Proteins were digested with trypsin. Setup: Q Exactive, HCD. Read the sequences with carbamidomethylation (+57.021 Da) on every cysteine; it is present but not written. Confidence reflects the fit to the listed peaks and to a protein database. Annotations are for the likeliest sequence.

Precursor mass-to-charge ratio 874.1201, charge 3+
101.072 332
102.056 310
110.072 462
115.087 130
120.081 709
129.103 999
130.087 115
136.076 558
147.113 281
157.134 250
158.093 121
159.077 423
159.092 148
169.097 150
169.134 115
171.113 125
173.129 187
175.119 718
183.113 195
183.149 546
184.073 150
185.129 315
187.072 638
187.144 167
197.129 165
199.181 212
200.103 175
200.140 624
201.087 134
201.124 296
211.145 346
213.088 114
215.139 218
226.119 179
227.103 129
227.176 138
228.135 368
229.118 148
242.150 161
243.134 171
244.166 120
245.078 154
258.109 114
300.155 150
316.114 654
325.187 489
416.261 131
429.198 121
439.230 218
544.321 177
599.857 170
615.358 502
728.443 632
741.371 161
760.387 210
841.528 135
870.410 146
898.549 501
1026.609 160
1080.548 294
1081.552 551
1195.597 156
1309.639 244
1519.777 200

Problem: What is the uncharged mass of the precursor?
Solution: Taking the proton mass 1.00728 off the m/z and then multiplying by 3 gives 2619.338 Da.

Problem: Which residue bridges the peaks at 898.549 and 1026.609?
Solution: The peaks are 128.060 apart, matching glutamine (Q) with residue mass 128.059.

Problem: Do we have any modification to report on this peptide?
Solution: No reportable modification.

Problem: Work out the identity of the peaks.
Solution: 175.119 y1 +R | 416.261 y3 +LQ | 544.321 y4 +Q | 615.358 y5 +A | 728.443 y6 +I | 841.528 y7 +I | 898.549 y8 +G | 1026.609 y9 +Q | 187.072 b2 +DA | 316.114 b3 +E | 429.198 b4 +L | 158.093 y1-NH3 | 159.077 a2 | 101.072 Imm-Q | 102.056 Imm-E | 110.072 Imm-H

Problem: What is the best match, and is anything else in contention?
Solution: DAELNSLHNKVEDEQGIIAQLQR
Reliability: 99%